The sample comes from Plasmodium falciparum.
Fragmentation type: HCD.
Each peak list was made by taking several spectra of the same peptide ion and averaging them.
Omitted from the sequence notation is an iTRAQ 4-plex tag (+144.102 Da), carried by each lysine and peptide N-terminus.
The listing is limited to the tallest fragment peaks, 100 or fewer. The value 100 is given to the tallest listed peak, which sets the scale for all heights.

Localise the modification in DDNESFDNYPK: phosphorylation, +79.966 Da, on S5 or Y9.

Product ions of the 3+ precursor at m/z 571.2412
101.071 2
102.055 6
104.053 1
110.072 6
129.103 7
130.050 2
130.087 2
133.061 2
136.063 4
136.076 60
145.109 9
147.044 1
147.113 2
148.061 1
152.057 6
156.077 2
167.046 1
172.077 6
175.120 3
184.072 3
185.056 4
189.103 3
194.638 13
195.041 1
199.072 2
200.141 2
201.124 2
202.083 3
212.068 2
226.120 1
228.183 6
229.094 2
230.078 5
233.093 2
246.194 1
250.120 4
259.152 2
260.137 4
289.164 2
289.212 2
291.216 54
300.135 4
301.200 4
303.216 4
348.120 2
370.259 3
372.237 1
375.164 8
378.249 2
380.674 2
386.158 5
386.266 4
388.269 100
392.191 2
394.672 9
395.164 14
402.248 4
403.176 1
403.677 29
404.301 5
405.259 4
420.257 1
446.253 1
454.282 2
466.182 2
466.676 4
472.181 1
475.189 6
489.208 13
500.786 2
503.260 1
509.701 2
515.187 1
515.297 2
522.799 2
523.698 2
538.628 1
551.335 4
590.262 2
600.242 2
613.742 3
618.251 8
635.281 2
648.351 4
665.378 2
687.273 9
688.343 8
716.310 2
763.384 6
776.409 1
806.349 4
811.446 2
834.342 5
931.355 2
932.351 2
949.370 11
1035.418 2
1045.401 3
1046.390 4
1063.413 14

The modification is located at S5, i.e. DDNES(+79.97)FDNYPK. S5, not Y9, is consistent with y3 at 551.335 and y4 at 665.378.

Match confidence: 99%
Interpreted peaks: 102.055 -> immonium E | 136.076 -> immonium Y | 145.109 -> cleaved tag | 194.638 -> y2(2+) | 202.083 -> internal DN-CO | 230.078 -> internal DN | 260.137 -> b1 | 291.216 -> y1 | 370.259 -> y2-H2O | 375.164 -> b2 | 388.269 -> y2 | 472.181 -> b3-NH3 | 489.208 -> b3 | 551.335 -> y3 | 590.262 -> a4 | 600.242 -> b4-H2O | 618.251 -> b4 | 648.351 -> y4-NH3 | 665.378 -> y4 | 687.273 -> b5-H3PO4 | 763.384 -> y5-NH3 | 834.342 -> b6-H3PO4 | 949.370 -> b7-H3PO4 | 1063.413 -> b8-H3PO4